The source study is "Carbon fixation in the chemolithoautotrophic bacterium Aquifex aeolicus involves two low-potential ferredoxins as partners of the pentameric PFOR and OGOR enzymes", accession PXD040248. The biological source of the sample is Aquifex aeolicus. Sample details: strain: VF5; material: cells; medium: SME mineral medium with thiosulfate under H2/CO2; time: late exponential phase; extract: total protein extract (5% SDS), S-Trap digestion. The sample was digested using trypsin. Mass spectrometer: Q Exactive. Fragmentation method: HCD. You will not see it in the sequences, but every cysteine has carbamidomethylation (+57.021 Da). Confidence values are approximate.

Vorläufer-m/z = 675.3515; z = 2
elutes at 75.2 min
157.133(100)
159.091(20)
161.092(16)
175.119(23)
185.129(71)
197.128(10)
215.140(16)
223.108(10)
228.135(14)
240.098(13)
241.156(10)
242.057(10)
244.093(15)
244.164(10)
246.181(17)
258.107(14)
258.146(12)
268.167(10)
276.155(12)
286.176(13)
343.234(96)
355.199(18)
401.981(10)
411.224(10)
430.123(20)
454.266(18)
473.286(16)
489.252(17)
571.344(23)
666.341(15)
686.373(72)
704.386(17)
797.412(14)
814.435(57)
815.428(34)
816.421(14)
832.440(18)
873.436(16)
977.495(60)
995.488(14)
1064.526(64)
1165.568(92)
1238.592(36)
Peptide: ALTSYQDVEPVK
Match confidence: 0.99
Modified residues: none | Formula: C60H96N14O21 | Calculated monoisotopic mass: 1348.6874 Da | Precursor mass error: +0.7 ppm | Explained intensity: 68% | Bond coverage: 8 of 11 | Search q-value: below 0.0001 | From protein: DNA polymerase I (polA, O67779) | Observed mass: 1348.688 Da | Order not shown by the fragments: A1-L2, V8-E9, V11-K12
Fragment matches: y2+ = 246.181; y3+ = 343.234; y5+ = 571.344; y6+ = 686.373; y7+ = 814.435; y8+ = 977.495; y8++ = 489.252; y9+ = 1064.526; y10+ = 1165.568; b2+ = 185.129; b3+ = 286.176; y4-H2O+ = 454.266; y7-NH3+ = 797.412; b3-H2O+ = 268.167; b4-H2O+ = 355.199; a2+ = 157.133; precursor-H2O++ = 666.341; internal PV = 197.128; internal LT = 215.140; internal QD = 244.093
Probably co-isolated: LGGEYQSLEVEK/2 at m/z 676.34, with b3+ = 228.135; y2+ = 276.155; y6+ = 704.386; y7+ = 832.440; y11+ = 1238.592